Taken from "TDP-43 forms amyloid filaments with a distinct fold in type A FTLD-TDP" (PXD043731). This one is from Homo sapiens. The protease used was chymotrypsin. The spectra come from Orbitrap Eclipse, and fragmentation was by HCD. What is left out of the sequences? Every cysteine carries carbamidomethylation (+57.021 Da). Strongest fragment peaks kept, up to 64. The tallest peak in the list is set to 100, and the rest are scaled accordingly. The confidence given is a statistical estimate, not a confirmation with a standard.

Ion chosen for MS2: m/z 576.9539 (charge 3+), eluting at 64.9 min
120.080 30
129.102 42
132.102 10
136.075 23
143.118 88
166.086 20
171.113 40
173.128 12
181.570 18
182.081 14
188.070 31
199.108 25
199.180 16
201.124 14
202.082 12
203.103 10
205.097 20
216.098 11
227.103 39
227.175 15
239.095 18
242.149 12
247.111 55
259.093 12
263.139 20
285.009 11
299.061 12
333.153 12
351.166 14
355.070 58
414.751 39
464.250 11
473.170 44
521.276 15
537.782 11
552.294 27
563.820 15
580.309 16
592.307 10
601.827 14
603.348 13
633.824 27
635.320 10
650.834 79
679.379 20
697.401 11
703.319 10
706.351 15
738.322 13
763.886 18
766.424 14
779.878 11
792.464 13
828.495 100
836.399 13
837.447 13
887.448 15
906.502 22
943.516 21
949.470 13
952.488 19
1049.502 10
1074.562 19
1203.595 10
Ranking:
1. GLEEPEMDPKSRDLL (confident, 99%)
Mods: none
Chemical formula: C73H121N19O27S
Explained intensity: 37%
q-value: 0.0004
Organism: Homo sapiens
Precursor neutral mass: 1727.840 Da
Stretches of unproven order: G1-L2, P9-K10, S11-L14
Peak identities: y1 132.102, a2 143.118, b2 171.113, y2-18 227.175, y7^2 414.751, PEMD internal 473.170, y9^2 537.782, y5 603.348, y11^2 650.834, PKSRDL internal 697.401, y12-18^2 706.351, y13^2 779.878, y7 828.495, y8 943.516, y9 1074.562, y10 1203.595